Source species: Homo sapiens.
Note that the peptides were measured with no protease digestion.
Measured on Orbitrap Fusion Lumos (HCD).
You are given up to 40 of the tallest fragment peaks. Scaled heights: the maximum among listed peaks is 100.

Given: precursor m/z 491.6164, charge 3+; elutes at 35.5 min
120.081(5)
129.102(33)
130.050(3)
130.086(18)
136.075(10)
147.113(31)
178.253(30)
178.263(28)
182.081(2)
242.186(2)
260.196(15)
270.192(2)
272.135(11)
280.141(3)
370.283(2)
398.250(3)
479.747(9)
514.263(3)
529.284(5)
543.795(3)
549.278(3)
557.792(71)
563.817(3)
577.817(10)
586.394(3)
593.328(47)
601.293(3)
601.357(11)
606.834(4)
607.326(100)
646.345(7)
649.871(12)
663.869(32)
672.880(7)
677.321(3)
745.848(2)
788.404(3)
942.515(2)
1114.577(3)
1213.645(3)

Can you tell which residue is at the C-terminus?
Lysine, symbol K.

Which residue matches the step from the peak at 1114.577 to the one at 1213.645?
gap=99.068; residue=valine (V); residue mass=99.068

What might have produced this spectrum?
- RDMRQTVAVGVIK, near certain, 99%

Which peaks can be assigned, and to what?
b11(2+): 607.326
b10(2+): 557.792
y1-H2O: 129.102
b12(2+): 663.869
y1: 147.113
y1-NH3: 130.086
y2: 260.196
y12-H2O(2+): 649.871
y11(2+): 601.357
b2: 272.135
b8(2+): 479.747
b9(2+): 529.284
y6: 586.394
b4(2+): 280.141
b10-NH3(2+): 549.278
b11: 1213.645
b10: 1114.577
y2-H2O: 242.186